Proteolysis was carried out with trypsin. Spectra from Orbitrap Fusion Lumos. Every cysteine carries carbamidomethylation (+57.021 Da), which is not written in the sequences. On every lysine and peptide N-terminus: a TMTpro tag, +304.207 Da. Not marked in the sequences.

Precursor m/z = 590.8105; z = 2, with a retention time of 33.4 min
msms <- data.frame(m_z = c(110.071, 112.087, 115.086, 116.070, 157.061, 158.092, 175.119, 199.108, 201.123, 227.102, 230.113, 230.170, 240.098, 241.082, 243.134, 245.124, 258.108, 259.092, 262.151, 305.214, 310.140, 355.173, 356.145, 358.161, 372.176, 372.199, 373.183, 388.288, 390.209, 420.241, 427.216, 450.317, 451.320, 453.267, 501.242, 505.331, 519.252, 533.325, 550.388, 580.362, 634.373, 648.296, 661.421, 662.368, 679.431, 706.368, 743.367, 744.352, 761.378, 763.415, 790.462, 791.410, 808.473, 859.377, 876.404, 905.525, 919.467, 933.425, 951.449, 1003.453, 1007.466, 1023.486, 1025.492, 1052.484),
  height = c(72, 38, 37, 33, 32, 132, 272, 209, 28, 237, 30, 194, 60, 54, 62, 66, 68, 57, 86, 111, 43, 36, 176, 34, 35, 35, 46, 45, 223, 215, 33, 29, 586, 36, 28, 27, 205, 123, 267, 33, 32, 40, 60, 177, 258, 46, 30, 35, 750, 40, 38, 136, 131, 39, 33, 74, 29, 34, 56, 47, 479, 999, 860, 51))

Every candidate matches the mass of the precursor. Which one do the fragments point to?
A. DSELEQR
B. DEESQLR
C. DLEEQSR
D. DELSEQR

Option C. Matches among the b and y ions: 3 for A, 3 for B, 11 for C and 5 for D.

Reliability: confident, 99%
Peak assignments:
- 175.119: y1
- 262.151: y2
- 390.209: y3
- 519.252: y4
- 648.296: y5
- 761.378: y6
- 420.241: b1
- 533.325: b2
- 662.368: b3
- 791.410: b4
- 919.467: b5
- 158.092: y1-NH3
- 245.124: y2-NH3
- 372.199: y3-H2O
- 373.183: y3-NH3
- 501.242: y4-H2O
- 743.367: y6-H2O
- 744.352: y6-NH3
- 505.331: a2
- 634.373: a3
- 763.415: a4
- 372.176: int. LEE
- 112.087: immonium R-NH3
- 305.214: tag ion